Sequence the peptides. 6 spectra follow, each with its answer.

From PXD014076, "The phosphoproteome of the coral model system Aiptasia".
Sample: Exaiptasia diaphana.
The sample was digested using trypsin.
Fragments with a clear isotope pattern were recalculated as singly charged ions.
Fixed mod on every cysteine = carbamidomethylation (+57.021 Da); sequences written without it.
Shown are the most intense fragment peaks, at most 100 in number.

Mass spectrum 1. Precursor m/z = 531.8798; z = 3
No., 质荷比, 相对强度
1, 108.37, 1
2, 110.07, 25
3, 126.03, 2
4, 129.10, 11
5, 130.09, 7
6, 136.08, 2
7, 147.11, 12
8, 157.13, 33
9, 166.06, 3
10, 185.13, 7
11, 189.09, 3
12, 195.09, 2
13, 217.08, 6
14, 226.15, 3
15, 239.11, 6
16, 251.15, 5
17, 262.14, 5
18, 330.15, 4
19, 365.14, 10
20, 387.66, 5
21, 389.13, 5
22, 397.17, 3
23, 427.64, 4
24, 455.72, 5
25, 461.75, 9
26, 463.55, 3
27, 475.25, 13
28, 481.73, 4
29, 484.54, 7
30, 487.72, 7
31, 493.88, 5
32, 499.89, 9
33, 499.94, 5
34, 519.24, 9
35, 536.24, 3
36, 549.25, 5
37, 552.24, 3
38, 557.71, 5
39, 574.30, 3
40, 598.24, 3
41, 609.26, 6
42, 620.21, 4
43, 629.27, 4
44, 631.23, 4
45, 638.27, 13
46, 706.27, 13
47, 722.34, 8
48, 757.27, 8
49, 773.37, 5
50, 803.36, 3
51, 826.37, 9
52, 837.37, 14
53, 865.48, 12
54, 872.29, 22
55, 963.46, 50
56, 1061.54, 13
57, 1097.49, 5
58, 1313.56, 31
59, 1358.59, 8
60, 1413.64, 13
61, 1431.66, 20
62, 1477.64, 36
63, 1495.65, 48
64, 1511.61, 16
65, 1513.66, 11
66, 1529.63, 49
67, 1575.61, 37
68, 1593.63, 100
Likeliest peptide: HTS[Phospho]VDHDIEM[Oxidation]ADK
Conf.: fairly high, 95%
Runners-up: none found
Neutral mass: 1592.618 Da
Peak identities:
p+: 1593.63
imm H: 110.07
b7+: 872.29
y7+: 837.37
y1+: 147.11
y1-H2O+: 129.10
y6+: 722.34
y12-H3PO4+: 1358.59
b6+: 757.27
y1-NH3+: 130.09
y8++: 487.72
y5+: 609.26
b2+: 239.11
b7-H3PO4++: 387.66
y8-CH4SO++: 455.72
y2+: 262.14
y7-CH4SO+: 773.37
b9++: 557.71
y11-H3PO4++: 629.27
b10++: 631.23
b5+: 620.21
b6-H3PO4++: 330.15
b7-H2O++: 427.64

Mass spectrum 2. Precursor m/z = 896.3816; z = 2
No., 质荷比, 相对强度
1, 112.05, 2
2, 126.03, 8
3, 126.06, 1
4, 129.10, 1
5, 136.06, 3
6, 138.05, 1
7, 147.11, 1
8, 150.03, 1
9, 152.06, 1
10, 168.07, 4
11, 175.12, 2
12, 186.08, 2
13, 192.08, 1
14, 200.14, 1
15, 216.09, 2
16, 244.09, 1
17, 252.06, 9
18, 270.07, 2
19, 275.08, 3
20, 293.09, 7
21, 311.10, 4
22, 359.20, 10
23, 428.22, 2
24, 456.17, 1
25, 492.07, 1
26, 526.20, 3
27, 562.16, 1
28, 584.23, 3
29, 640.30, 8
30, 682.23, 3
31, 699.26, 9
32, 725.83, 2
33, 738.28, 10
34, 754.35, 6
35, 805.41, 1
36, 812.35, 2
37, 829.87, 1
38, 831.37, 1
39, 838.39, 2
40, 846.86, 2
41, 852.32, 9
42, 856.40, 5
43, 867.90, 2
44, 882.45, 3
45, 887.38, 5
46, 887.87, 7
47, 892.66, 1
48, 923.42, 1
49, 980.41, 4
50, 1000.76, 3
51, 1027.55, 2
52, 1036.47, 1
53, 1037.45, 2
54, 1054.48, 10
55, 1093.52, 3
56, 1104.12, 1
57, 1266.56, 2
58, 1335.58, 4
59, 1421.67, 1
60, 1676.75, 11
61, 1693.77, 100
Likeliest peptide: [Gln->pyro-Glu]-QTENQDLKNPDS[Phospho]PSR
Conf.: high, 99%
Runners-up: none found
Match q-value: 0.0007
Neutral mass: 1790.749 Da
Peak identities:
y3+: 359.20
y6+: 738.28
b9+: 1054.48
y7+: 852.32
b6+: 699.26
y6-H3PO4+: 640.30
p-NH3++: 887.87
y7-H3PO4+: 754.35
p-H2O++: 887.38
y8+: 980.41
b12-H3PO4+: 1335.58
y8-H3PO4+: 882.45
b5+: 584.23
y9+: 1093.52
y4+: 526.20
b6-NH3+: 682.23
b11+: 1266.56
y4-H3PO4+: 428.22
b7+: 812.35
b9-NH3+: 1037.45
y1+: 175.12
b4+: 456.17
b9-H2O+: 1036.47
b8-NH3+: 923.42

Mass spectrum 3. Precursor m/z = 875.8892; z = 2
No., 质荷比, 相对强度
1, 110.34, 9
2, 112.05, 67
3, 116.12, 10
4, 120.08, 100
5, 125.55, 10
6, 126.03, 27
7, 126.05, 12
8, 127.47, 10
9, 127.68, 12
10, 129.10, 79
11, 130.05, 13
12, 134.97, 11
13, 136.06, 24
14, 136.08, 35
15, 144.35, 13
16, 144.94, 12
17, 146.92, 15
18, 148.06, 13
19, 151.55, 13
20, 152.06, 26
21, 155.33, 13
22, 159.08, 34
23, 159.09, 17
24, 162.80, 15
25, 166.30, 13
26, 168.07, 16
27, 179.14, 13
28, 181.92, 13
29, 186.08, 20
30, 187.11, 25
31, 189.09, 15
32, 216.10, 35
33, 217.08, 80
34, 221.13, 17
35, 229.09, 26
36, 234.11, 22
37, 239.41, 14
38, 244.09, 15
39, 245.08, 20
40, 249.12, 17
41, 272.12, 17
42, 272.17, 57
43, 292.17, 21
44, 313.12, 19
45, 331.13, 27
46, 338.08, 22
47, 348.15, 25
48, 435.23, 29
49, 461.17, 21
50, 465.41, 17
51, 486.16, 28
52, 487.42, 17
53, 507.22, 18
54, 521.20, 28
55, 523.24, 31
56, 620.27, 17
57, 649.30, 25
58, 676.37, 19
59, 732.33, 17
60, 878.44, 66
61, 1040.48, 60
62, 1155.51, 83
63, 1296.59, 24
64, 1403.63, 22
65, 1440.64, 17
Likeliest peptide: GEGNYKPFFDTFNNT
Conf.: high, 99%
Runners-up: none found
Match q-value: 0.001
Neutral mass: 1749.764 Da
Peak identities:
imm F: 120.08
b10+: 1155.51
y2-NH3+: 217.08
b9+: 1040.48
imm Y: 136.08
a3+: 216.10
a2+: 159.08
b5+: 521.20
y3-NH3+: 331.13
b6+: 649.30
y3+: 348.15
b12+: 1403.63
y2+: 234.11
PFFD internal: 507.22
b11-NH3++: 620.27
b3+: 244.09

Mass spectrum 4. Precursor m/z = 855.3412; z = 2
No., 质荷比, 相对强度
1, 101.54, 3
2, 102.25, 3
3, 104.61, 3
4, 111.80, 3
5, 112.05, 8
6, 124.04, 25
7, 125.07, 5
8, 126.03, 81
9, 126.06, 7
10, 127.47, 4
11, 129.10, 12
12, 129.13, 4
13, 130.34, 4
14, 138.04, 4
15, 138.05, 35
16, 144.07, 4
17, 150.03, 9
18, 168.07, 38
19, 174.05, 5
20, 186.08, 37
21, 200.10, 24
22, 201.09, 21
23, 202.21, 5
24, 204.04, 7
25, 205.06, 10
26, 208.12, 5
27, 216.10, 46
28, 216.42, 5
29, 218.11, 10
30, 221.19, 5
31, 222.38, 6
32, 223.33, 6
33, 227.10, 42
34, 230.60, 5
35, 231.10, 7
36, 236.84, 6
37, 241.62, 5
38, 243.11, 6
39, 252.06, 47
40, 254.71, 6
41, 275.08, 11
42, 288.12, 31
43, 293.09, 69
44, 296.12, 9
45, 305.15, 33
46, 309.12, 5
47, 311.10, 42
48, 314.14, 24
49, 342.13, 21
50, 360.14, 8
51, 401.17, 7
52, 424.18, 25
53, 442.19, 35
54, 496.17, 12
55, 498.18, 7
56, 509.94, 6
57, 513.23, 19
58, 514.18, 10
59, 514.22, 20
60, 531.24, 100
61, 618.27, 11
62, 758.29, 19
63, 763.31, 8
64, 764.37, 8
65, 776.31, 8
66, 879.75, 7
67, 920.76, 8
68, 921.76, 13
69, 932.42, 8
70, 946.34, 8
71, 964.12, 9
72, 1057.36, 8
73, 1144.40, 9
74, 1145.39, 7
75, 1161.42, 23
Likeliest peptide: ETESSNQDNSSPESQA
Conf.: fairly high, 90%
Runners-up: none found
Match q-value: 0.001
Neutral mass: 1708.668 Da
Peak identities:
y5+: 531.24
PESQ internal: 442.19
y3+: 305.15
y3-NH3+: 288.12
SPE internal: 314.14
y2-H2O+: 200.10
b11-H2O+: 1161.42
y2-NH3+: 201.09
b3-H2O+: 342.13
y5-NH3+: 514.22
y5-H2O+: 513.23
b7-H2O+: 758.29
y6+: 618.27
y2+: 218.11
SPE-H2O internal: 296.12
b7+: 776.31
b3+: 360.14
SSPE internal: 401.17
b2+: 231.10

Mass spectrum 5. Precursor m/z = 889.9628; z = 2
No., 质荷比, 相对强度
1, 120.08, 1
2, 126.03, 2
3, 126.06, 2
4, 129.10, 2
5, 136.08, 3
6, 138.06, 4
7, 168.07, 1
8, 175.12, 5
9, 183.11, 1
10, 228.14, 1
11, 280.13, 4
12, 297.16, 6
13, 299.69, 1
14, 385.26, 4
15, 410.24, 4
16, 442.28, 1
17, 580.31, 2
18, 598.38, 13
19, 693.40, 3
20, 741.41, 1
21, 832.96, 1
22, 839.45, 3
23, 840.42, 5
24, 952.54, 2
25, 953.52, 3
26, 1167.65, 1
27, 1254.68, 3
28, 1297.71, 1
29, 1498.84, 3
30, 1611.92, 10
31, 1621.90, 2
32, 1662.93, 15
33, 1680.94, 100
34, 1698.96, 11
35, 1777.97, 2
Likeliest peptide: S[Phospho]LNISTIISGDGRPIR
Conf.: fairly high, 90%
Runners-up: none found
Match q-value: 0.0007
Neutral mass: 1777.911 Da
Peak identities:
y5+: 598.38
y15+: 1611.92
b3-H3PO4+: 297.16
y1+: 175.12
y3+: 385.26
b4-H3PO4+: 410.24
y9-NH3+: 953.52
y12-NH3+: 1254.68
y8-H2O+: 839.45
y14+: 1498.84
y9-H2O+: 952.54
y14-NH3++: 741.41
b2-H3PO4+: 183.11
y11-NH3+: 1167.65

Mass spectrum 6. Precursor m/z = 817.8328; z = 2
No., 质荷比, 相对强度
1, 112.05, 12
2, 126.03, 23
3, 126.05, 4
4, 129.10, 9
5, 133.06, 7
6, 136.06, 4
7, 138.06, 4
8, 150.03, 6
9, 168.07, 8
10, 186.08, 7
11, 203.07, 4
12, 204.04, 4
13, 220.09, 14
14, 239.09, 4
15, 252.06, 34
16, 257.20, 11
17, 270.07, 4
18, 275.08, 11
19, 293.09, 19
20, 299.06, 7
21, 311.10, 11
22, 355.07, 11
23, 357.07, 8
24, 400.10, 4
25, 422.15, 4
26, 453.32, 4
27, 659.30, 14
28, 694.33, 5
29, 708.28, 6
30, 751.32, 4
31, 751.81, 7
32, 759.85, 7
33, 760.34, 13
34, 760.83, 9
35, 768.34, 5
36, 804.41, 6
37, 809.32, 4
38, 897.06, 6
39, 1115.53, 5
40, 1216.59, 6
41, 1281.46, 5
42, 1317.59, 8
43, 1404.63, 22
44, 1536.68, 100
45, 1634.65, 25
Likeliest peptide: KKPVS[Phospho]AEDYDSDSN
Conf.: fairly high, 85%
Runners-up: none found
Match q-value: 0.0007
Neutral mass: 1633.651 Da
Peak identities:
b13-H3PO4+: 1404.63
b12-H3PO4++: 659.30
y2+: 220.09
b2+: 257.20
b12-H3PO4+: 1317.59
b13++: 751.81
y1+: 133.06
b10-H3PO4+: 1115.53
b4+: 453.32
p-NH3++: 809.32
y2-NH3+: 203.07
y4+: 422.15